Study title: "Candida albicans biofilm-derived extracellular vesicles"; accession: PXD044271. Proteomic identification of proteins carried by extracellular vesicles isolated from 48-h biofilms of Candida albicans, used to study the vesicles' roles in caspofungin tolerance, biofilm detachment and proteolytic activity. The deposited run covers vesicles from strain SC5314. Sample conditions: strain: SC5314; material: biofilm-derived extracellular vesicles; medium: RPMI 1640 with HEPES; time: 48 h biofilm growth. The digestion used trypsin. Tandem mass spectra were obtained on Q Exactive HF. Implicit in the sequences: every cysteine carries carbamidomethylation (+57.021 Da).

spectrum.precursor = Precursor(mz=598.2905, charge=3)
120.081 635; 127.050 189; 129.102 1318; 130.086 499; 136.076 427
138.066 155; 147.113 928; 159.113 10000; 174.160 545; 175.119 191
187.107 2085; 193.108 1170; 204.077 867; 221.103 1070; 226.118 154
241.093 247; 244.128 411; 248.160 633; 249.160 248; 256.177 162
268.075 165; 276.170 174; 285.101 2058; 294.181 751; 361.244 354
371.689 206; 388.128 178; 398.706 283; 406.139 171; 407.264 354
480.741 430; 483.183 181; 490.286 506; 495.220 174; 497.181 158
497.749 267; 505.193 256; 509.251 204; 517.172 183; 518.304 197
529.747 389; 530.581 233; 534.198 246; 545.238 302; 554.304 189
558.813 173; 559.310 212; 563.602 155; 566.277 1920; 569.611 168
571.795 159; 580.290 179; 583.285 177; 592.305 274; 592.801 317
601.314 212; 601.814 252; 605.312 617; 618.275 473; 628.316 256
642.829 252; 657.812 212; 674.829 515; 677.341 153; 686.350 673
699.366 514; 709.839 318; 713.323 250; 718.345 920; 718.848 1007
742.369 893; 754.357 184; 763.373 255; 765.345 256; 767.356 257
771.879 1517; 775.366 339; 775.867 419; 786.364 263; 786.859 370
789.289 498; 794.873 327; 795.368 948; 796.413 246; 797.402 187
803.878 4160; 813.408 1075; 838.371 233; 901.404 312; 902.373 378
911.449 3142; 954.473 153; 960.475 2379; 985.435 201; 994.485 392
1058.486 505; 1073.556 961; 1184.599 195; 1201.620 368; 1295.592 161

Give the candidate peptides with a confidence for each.
* SVGNSM[Oxidation]QIFAHDELTK 99%

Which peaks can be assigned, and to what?
120.081 (immonium F), 129.102 (y1-H2O), 130.086 (y1-NH3), 147.113 (y1), 159.113 (a2), 187.107 (b2), 226.118 (b3-H2O), 244.128 (b3), 248.160 (y2), 361.244 (y3), 371.689 (y6++), 406.139 (int GNSM[Oxidation]), 480.741 (y8++), 490.286 (y4), 495.220 (int HDEL), 592.305 (y10-H2O++), 592.801 (y10-NH3++), 601.314 (y10++), 601.814 (y10++ M+1), 605.312 (y5), 642.829 (y11-CH4SO++), 674.829 (y11++), 686.350 (y12-CH4SO++), 709.839 (y12-NH3++), 718.345 (y12++), 718.848 (y12++ M+1), 742.369 (y6), 771.879 (y14-CH4SO++), 775.366 (y13++), 775.867 (y13++ M+1), 794.873 (y14-H2O++), 795.368 (y14-NH3++), 803.878 (y14++), 813.408 (y7), 960.475 (y8), 1073.556 (y9), 1184.599 (y10-NH3), 1201.620 (y10)
Apparently also in the isolation window: HM[Oxidation]PDYELFK (2+), giving 285.101 (b2), 294.181 (y2), 407.264 (y3), 497.181 (b4), 699.366 (y5), 789.289 (b6), 902.373 (b7), 911.449 (y7), 1058.486 (y8)